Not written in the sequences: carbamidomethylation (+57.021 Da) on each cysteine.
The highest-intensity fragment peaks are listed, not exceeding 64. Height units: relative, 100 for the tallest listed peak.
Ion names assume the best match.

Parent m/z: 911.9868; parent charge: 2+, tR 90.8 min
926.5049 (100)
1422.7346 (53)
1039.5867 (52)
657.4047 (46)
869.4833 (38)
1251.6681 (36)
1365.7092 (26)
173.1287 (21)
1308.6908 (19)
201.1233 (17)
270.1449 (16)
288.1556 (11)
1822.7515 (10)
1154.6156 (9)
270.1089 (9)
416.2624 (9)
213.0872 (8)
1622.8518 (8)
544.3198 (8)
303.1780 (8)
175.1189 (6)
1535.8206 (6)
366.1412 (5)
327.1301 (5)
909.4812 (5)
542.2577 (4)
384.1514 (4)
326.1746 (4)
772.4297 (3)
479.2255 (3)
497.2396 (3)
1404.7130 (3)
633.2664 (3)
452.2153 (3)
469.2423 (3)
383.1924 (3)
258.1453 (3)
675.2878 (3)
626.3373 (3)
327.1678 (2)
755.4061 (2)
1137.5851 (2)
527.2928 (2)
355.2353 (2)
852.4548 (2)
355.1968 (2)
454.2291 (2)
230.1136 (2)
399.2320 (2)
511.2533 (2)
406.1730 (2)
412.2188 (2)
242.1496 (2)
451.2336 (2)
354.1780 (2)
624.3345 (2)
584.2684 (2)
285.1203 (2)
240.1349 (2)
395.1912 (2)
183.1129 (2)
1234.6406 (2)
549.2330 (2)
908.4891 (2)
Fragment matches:
mz,ion
173.1287,a2
175.1189,y1
183.1129,b2-H2O
201.1233,b2
213.0872,int PD
240.1349,int SLG-H2O
242.1496,int LQ
258.1453,int SLG
270.1089,int GPD
270.1449,b3-H2O
288.1556,b3
303.1780,y3
327.1301,int GGPD
355.2353,int LQL
383.1924,int GPDL
399.2320,y4-NH3
416.2624,y4
454.2291,int PDLQ
527.2928,y5-NH3
544.3198,y5
624.3345,int PDLQLG
626.3373,y12^2
657.4047,y6
755.4061,y7-NH3
772.4297,y7
852.4548,y8-NH3
869.4833,y8
908.4891,y9-H2O
909.4812,y9-NH3
926.5049,y9
1039.5867,y10
1137.5851,y11-NH3
1154.6156,y11
1234.6406,y12-NH3
1251.6681,y12
1308.6908,y13
1365.7092,y14
1404.7130,y15-H2O
1422.7346,y15
1535.8206,y16
1622.8518,y17
Best match: SISLGGGPDLGPDLQLGAR [near certain, 99%]
Modified residues: none
Formula: C78H131N23O27
Calculated mass: 1821.9585 Da
Cleavages seen: 16 of 18
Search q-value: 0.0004
Specificity: one end was not made by the enzyme
Order not shown by the fragments: S1-I2, G17-A18

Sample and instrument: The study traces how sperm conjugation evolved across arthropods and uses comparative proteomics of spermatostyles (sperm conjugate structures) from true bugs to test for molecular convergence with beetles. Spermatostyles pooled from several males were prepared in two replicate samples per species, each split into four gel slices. Recorded for this sample: organism: Cuerna striata; material: spermatostyles (pooled from several males); extract: SDS-PAGE gel slice, in-gel tryptic digest; fraction: gel slice 2. Digestion was done with trypsin. The measurements were made on Orbitrap Fusion Lumos.